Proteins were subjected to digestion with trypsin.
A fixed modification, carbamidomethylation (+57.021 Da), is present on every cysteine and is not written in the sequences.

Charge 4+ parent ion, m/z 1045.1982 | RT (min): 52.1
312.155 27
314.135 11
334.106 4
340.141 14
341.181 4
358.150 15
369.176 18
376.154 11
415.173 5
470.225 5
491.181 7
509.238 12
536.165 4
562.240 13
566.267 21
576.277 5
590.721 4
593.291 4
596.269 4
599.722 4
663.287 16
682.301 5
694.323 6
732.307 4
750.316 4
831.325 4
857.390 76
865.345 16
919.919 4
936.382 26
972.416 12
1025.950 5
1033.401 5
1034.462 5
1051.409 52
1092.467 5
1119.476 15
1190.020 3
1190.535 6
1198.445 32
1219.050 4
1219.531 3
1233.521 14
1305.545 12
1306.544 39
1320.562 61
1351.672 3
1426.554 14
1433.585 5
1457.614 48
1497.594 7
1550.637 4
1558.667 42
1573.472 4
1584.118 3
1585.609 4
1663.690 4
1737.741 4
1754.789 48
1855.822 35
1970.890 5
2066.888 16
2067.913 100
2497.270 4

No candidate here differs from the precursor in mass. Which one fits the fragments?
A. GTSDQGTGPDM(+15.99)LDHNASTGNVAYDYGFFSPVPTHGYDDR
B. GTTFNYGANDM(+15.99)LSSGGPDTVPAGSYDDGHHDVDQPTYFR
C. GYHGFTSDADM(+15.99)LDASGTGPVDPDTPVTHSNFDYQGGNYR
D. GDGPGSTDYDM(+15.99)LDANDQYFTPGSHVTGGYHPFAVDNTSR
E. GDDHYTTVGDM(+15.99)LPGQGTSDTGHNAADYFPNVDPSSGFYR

Choose C, GYHGFTSDADM(+15.99)LDASGTGPVDPDTPVTHSNFDYQGGNYR. How many b and y ions does each candidate match? 1 for A, 0 for B, 27 for C, 0 for D and 0 for E.

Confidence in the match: confident, 99%
Peak identities: 312.16 PVD internal, 314.14 PDT internal, 334.11 ADM(+15.99) internal, 340.14 b3-H2O, 358.15 b3, 369.18 GPVD internal, 376.15 DM(+15.99)L internal, 415.17 b4, 491.18 DM(+15.99)LD internal, 509.24 y4, 562.24 b5, 566.27 y5, 590.72 b11-H2O 2+, 599.72 b11 2+, 663.29 b6, 694.32 y6, 732.31 b7-H2O, 750.32 b7, 857.39 y7, 865.35 b8, 919.92 y16-NH3 2+, 936.38 b9, 972.42 y8, 1025.95 y18-NH3 2+, 1033.40 b10-H2O, 1034.46 y18 2+, 1051.41 b10, 1119.48 y9, 1190.02 y21 2+, 1198.45 b11, 1233.52 y10, 1320.56 y11, 1426.55 b13, 1433.59 b14-CH4SO, 1457.61 y12, 1497.59 b14, 1558.67 y13, 1737.74 y15-NH3, 1754.79 y15, 1855.82 y16, 2067.91 y18